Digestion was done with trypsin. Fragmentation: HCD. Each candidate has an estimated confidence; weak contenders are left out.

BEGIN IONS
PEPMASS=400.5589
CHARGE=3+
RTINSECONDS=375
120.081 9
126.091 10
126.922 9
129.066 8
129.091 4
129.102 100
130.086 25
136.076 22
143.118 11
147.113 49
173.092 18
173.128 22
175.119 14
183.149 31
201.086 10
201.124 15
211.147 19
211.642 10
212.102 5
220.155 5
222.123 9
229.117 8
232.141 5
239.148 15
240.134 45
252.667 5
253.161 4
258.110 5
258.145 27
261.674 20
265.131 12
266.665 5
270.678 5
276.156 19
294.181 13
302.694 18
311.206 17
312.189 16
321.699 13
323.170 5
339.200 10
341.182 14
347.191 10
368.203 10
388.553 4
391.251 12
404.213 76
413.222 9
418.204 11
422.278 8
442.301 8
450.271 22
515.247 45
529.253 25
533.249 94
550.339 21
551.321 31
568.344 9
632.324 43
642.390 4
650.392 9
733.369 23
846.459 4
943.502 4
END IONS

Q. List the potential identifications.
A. {"QKPITVEGAEK": 0.99}

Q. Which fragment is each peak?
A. y1 at 147.113, y2 at 276.156, y3 at 347.191, y4 at 404.213, y5 at 533.249, y6 at 632.324, y7 at 733.369, y8 at 846.459, y9 at 943.502, b5 at 568.344, y1-H2O at 129.102, y1-NH3 at 130.086, y2-H2O at 258.145, y5-H2O at 515.247, b2-H2O at 239.148, b2-NH3 at 240.134, b2-H2O++ at 120.081, b4-NH3 at 450.271, b5-H2O at 550.339, b5-NH3 at 551.321, b6-NH3 at 650.392, GA internal at 129.066, AE-CO internal at 173.092, TV-CO internal at 173.128, AE internal at 201.086, TV internal at 201.124, VE internal at 229.117, EGA internal at 258.110, PIT-H2O internal at 294.181, PIT internal at 312.189

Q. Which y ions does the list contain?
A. y1, y2, y3, y4, y5, y6, y7, y8 and y9.

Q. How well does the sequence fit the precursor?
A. Using the theoretical m/z of 400.5592, one obtains an error of -0.7 ppm.

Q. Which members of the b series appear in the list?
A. b5.

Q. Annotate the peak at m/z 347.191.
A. m/z 347.191: y3, the last 3 residues (AEK), charge 1+.